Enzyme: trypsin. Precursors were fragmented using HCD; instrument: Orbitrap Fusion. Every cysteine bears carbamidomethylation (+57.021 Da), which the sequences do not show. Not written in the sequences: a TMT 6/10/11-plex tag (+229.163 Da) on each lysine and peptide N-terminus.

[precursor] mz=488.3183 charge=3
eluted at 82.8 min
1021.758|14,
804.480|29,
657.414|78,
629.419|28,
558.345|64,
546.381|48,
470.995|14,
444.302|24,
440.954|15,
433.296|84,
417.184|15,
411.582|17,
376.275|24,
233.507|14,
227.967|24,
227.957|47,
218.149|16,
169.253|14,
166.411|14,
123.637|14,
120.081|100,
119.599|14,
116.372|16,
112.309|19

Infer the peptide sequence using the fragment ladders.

The precursor at m/z 488.3183 with charge 3+ has a neutral mass of 1461.933 Da.

The y ladder begins at 19.018 (water plus a proton) and is read from the C-terminus:
y1 376.275: +357.257 = K(+229.16)
y2 433.296: +57.021 = G
y3 546.381: +113.085 = L/I
Final y -> MH+: 916.56 = a gap that this step does not resolve

Series: b; read from: N-terminus; start: a proton (1.007):
b2 444.302: +443.295 = a gap, perhaps L/I + T, after taking off the terminal +229.16
b3 558.345: +114.043 = N
b4 657.414: +99.069 = V
b5 804.480: +147.066 = F

The complement of y 546.381 lies 113.09 from b 804.480: L/I

Reading, N- to C-terminus: {443.295}NVFLLGK (unresolved stretches are given as masses). L = Leu or Ile.

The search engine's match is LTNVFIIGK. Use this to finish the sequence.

- (tmt)-LT: calculated 443.295, observed 443.295
Whole peptide: calculated 1461.932 Da, measured 1461.933.

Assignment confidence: 99%
Fragment assignments:
* 120.081 = imm F
* 376.275 = y1
* 433.296 = y2
* 444.302 = b2
* 546.381 = y3
* 558.345 = b3
* 629.419 = a4
* 657.414 = b4
* 804.480 = b5